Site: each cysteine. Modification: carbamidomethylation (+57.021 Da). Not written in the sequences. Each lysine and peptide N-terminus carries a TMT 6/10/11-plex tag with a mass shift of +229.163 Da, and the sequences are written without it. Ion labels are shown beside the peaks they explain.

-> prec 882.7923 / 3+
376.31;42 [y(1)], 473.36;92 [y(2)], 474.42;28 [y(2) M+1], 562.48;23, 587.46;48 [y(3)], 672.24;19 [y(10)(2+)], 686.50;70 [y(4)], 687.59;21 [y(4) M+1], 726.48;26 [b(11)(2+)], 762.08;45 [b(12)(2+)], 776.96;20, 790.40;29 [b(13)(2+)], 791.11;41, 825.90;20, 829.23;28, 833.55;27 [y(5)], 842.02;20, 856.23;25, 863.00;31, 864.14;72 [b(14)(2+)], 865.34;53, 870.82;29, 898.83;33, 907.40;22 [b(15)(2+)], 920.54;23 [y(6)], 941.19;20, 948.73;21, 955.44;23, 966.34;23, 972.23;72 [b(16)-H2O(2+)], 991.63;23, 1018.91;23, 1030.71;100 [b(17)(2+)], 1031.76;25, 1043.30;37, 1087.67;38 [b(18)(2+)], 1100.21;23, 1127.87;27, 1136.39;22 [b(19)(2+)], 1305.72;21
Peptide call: NLIDSMDQSAFAGFSFVNPK - probable
PTMs: only the fixed ones
Precursor mass error: -0.5 ppm
Share of listed intensity explained: 58%
Bonds covered: 10 of 19
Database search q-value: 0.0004
Species: Homo sapiens
Neutral mass: 2645.355 Da
Order not shown by the fragments: N1-A10

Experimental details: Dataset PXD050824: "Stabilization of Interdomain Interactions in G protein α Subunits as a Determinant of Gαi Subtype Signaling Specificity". Origin (species): Homo sapiens. Proteins were digested with trypsin. The instrument in this experiment was Orbitrap Fusion; ions were fragmented by CID. MS2 resolution: low (0.5 m/z tolerance).